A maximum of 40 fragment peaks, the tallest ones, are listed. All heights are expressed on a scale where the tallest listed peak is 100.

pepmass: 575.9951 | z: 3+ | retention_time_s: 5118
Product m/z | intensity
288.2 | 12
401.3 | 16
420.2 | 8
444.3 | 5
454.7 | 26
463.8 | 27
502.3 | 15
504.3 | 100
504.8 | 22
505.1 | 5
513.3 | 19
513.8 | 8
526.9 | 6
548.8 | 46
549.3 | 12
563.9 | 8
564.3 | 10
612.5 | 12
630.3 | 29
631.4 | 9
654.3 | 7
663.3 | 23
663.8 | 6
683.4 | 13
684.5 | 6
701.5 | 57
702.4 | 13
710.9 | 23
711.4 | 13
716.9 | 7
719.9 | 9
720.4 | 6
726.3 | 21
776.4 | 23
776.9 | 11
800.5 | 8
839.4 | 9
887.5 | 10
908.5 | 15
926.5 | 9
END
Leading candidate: [TMTpro]-EYELSVAQTILR (99%)
Chemical formula: C71[13C]7H129N17[15N]2O24
Matched intensity: 74%
Bonds covered: 9 of 11
From protein: cAMP-binding proteins-catabolite gene activator and regulatory subunit of cAMP-dependent protein kinase (KY5_0683, A0A291Q1T7)
Location: 254-265
Neutral mass: 1724.963 Da
Stretches of unproven order: E1-E3
Fragment annotation: 288.2 (y2); 401.3 (y3); 420.2 (b4++); 444.3 (y8++); 502.3 (y4); 504.3 (b6-H2O++); 513.3 (b6++); 548.8 (b7++); 630.3 (y5); 631.4 (y5 iso1); 654.3 (b9-H2O++); 663.3 (b9++); 683.4 (y6-H2O); 684.5 (y6-H2O iso1); 701.5 (y6); 702.4 (y6 iso1); 710.9 (b10-H2O++); 719.9 (b10++); 726.3 (b3); 776.4 (b11++); 800.5 (y7); 839.4 (b4); 887.5 (y8); 908.5 (b5-H2O); 926.5 (b5)

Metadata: Sampled organism(s): Streptomyces formicae. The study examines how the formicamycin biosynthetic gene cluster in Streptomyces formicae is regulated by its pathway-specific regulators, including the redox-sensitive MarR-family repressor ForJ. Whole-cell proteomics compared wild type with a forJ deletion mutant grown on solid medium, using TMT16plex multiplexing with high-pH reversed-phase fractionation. Conditions of this sample: material: whole-cell biomass; medium: SFM agar; time: 5 days growth. Proteins were subjected to digestion with trypsin. Instrument: Orbitrap Eclipse; fragmentation: CID. Fragment masses are of low resolution, good to about 0.5 m/z.